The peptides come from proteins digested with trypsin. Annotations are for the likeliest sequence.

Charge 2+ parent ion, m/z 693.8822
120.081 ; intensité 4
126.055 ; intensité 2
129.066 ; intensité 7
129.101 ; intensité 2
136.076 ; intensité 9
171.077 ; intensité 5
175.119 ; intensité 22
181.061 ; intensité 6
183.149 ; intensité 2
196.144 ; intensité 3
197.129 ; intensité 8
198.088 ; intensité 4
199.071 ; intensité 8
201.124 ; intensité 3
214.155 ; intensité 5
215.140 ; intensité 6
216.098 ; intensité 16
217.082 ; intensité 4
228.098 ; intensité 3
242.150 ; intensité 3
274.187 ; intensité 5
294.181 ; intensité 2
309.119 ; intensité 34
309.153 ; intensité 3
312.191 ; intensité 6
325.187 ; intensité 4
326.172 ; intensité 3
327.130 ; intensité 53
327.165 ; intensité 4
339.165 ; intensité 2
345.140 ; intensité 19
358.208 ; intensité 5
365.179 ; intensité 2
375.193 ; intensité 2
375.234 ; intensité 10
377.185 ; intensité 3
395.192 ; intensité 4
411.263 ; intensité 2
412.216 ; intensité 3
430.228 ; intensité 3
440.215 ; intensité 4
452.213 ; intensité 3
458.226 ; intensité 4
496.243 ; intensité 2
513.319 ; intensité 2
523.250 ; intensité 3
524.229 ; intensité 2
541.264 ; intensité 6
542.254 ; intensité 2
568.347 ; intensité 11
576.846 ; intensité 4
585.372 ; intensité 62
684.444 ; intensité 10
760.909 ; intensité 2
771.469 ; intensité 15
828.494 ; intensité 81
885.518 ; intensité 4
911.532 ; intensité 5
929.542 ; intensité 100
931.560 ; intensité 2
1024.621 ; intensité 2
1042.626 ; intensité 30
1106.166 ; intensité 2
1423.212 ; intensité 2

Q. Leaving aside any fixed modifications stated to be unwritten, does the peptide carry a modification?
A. Modifications to report: none.

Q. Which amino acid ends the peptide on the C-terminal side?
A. That is arginine (R).

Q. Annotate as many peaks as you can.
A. 175.119 (y1 +R), 274.187 (y2 +V), 375.234 (y3 +T), 585.372 (y5 +PI), 684.444 (y6 +V), 771.469 (y7 +S), 828.494 (y8 +G), 929.542 (y9 +T), 1042.626 (y10 +L), 217.082 (b2 +ES), 345.140 (b3 +Q), 458.226 (b4 +L), 358.208 (y3-NH3), 568.347 (y5-NH3), 911.532 (y9-H2O), 1024.621 (y10-H2O), 576.846 (y11-H2O 2+), 199.071 (b2-H2O), 327.130 (b3-H2O), 440.215 (b4-H2O), 541.264 (b5-H2O), 430.228 (a4), 197.129 (int(VP)), 198.088 (int(SQ-H2O)), 201.124 (int(TV)), 214.155 (int(QL-CO)), 215.140 (int(LT)), 216.098 (int(SQ)), 242.150 (int(QL)), 294.181 (int(PIT-H2O)), 312.191 (int(PIT)), 411.263 (int(VPIT))

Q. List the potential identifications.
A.
1. ESQLTGSVPITVR (near certain)